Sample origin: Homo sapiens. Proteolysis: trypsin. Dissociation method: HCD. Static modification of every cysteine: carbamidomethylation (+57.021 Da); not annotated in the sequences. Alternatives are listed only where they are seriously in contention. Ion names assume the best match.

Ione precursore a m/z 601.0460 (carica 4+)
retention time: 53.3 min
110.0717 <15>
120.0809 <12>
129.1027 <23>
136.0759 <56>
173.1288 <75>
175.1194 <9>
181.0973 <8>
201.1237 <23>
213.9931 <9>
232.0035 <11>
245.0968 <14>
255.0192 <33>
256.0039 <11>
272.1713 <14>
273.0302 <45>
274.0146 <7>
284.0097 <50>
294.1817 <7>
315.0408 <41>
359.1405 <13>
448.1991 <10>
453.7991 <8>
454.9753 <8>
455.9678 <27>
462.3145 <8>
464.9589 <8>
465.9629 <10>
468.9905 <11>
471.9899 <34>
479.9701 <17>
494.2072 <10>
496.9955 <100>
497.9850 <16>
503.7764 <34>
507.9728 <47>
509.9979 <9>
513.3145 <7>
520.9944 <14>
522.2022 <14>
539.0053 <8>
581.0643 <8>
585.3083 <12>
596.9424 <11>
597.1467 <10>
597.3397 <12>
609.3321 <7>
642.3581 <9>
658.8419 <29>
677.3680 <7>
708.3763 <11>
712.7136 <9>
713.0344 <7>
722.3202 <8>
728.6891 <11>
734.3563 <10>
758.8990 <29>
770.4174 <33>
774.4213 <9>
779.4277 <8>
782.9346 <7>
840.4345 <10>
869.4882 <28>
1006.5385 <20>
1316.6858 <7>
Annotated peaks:
| m/z | ion |
|---|---|
| 175.1194 | y1 +R |
| 272.1713 | y2 +P |
| 513.3145 | y4 +QL |
| 642.3581 | y5 +E |
| 770.4174 | y6 +Q |
| 869.4882 | y7 +V |
| 1006.5385 | y8 +H |
| 503.7764 | y8^2 |
| 585.3083 | y9^2 +Y |
| 1316.6858 | y10 +F |
| 658.8419 | y10^2 |
| 708.3763 | y11^2 +V |
| 758.8990 | y12^2 +T |
| 840.4345 | y13^2 +Y |
| 734.3563 | y17^3 |
| 201.1237 | b2 +SL |
| 722.3202 | b6 |
| 173.1288 | a2 |
| 359.1405 | internal PM[+15.9949]N |
| 448.1991 | internal FYH |
| 522.2022 | internal PM[+15.9949]NY |
| 110.0717 | Imm-H |
| 120.0809 | Imm-F |
| 136.0759 | Imm-Y |
Likeliest peptide: SLPM[+15.9949]NYYTVFYHVQEQLPR [secure]
Precursor error: -1.0 ppm; Cleavages seen: 13 of 18; Source protein: 2-hydroxyacyl-CoA lyase 1 (HACL1, Q9UJ83); Taxon: Homo sapiens; Measured neutral mass: 2400.155 Da; Order not fixed by the main ion series: S1-L2, P3-Y6, Q16-L17